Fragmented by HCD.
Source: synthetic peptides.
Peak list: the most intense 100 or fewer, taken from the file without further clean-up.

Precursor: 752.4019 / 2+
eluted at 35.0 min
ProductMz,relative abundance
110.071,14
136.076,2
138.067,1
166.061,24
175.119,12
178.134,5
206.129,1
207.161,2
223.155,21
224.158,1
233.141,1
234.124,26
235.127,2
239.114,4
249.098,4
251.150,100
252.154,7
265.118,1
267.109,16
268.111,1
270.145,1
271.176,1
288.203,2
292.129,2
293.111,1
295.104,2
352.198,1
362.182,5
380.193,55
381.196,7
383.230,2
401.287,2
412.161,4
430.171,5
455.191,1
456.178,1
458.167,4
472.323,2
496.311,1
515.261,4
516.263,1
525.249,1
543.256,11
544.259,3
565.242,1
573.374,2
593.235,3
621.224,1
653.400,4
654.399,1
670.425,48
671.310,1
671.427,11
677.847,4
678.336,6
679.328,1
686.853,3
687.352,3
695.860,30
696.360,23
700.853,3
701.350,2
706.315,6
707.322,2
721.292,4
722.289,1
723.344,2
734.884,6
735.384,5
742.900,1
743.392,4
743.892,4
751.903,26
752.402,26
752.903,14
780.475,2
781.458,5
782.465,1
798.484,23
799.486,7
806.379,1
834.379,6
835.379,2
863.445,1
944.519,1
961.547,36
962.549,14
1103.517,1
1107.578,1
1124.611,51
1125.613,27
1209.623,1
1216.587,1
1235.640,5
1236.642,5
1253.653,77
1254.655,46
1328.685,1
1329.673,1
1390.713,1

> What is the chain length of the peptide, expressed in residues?
12 residues in total.

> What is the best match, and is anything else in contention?
LHEYYQPTALLR
Match confidence: 0.99

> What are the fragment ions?
imm. H (110.071), imm. Y (136.076), y1 (175.119), a2 (223.155), a2+i (224.158), b2-H2O (233.141), internal-HE-CO (239.114), internal-HE-H2O (249.098), b2 (251.150), b2+i (252.154), internal-EY-CO (265.118), internal-HE (267.109), internal-HE+i (268.111), internal-PTA (270.145), y2-NH3 (271.176), y2 (288.203), internal-YQ (292.129), internal-EY (293.111), a3 (352.198), b3-H2O (362.182), b3 (380.193), b3+i (381.196), internal-PTAL (383.230), y3 (401.287), internal-HEY-H2O (412.161), internal-HEY (430.171), internal-YYQ (455.191), internal-EYY (456.178), y4 (472.323), internal-PTALL (496.311), a4 (515.261), a4+i (516.263), b4-H2O (525.249), b4 (543.256), b4+i (544.259), y5 (573.374), internal-HEYY (593.235), y6-NH3 (653.400), y6-NH3+i (654.399), y6 (670.425), y6+i (671.427), y11-H2O(2+) (686.853), y11-NH3(2+) (687.352), y11(2+) (695.860), y11(2+)+i (696.360), b5 (706.315), b5+i (707.322), precursor-H2O(2+) (743.392), precursor-H2O(2+)+i (743.892), precursor(2+) (752.402), precursor(2+)+i (752.903), y7-H2O (780.475), y7-NH3 (781.458), y7-NH3+i (782.465), y7 (798.484), y7+i (799.486), a6 (806.379), b6 (834.379), b6+i (835.379), y8-NH3 (944.519), y8 (961.547), y8+i (962.549), b9 (1103.517), y9-NH3 (1107.578), y9 (1124.611), y9+i (1125.613), y10-H2O (1235.640), y10-H2O+i (1236.642), y10 (1253.653), y10+i (1254.655), y11 (1390.713)

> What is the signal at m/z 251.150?
Assignment for m/z 251.150: b2, i.e. the first 2 residues (LH), charge 1+.

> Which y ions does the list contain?
y1, y2, y3, y4, y5, y6, y7, y8, y9, y10 and y11.

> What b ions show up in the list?
b2, b3, b4, b5, b6 and b9.